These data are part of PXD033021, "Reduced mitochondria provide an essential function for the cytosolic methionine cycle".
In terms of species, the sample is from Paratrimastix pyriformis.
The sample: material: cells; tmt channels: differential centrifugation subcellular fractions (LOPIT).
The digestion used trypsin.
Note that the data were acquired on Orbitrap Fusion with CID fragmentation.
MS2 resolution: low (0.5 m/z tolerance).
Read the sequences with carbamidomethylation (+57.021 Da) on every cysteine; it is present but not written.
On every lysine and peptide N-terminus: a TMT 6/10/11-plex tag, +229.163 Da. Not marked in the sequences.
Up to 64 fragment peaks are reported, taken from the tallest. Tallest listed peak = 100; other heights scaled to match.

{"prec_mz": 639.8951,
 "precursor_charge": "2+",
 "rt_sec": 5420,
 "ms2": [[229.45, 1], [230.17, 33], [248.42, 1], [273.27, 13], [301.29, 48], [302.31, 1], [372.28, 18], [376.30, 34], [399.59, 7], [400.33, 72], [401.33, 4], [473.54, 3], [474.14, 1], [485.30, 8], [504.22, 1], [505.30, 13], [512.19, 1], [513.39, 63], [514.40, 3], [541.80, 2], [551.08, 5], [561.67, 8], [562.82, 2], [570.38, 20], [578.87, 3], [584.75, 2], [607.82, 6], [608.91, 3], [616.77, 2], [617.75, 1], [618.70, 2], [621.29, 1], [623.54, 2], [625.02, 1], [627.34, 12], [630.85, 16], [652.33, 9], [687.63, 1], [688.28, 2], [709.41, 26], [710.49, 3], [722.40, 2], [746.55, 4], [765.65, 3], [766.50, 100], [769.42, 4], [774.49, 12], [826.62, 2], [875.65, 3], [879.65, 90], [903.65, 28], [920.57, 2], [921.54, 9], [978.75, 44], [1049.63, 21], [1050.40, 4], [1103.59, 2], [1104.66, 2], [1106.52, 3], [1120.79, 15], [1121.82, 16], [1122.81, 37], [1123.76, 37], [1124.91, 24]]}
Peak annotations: a1 (273.27), b1 (301.29), a2 (372.28), y1 (376.30), b2 (400.33), b2 isotope (401.33), a3 (485.30), y2 (505.30), b3 (513.39), b3 isotope (514.40), b4 (570.38), b5 (627.34), precursor-H2O++ (630.85), y3 (652.33), y4 (709.41), y4 isotope (710.49), a6 (746.55), y5 (766.50), b6 (774.49), y6 (879.65), b7 (903.65), y7 (978.75)
Putative peptide: AVIGGFEK (high, 99%)
Chemical formula: C54[13C]8H101N11[15N]2O15
Monoisotopic mass: 1277.7749 Da
Error: +0.6 ppm
Matched intensity: 70%
From protein: valine--tRNA ligase (PAPYR_5117, A0ABQ8UM49)
Organism: Paratrimastix pyriformis